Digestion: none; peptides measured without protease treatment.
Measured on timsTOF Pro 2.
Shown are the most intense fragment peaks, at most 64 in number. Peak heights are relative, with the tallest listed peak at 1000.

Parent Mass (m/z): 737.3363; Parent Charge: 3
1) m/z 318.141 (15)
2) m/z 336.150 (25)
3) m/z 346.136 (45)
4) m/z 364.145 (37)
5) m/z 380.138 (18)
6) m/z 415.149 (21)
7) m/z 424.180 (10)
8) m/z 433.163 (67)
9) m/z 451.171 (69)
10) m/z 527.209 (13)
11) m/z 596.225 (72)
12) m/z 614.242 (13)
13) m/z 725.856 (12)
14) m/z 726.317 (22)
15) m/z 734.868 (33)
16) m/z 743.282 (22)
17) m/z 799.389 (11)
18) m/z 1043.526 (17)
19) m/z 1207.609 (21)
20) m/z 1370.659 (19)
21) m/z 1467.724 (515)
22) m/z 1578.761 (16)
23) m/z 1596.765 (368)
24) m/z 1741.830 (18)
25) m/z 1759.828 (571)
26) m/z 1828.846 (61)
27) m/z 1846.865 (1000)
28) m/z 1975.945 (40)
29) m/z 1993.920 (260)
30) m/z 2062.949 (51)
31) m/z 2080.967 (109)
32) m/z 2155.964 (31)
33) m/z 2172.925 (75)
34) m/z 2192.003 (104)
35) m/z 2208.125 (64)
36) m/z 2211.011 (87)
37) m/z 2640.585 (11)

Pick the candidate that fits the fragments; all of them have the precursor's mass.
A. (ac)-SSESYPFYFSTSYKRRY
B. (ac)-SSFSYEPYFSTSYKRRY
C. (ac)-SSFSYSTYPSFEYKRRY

(ac)-SSFSYEPYFSTSYKRRY, labeled B. Matches among the b and y ions: 7 for A, 12 for B and 8 for C.

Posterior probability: 99%
Explained peaks: 1207.609 y_9; 1370.659 y_10; 1467.724 y_11; 1596.765 y_12; 1759.828 y_13; 1846.865 y_14; 1993.920 y_15; 2080.967 y_16; 364.145 b_3; 451.171 b_4; 614.242 b_5; 743.282 b_6; 1043.526 y_8-NH3; 725.856 y_11-NH3++; 1578.761 y_12-H2O; 1741.830 y_13-H2O; 1828.846 y_14-H2O; 1975.945 y_15-H2O; 2062.949 y_16-H2O; 346.136 b_3-H2O; 433.163 b_4-H2O; 596.225 b_5-H2O; 336.150 a_3; 380.138 internal SYE; 527.209 internal FSYE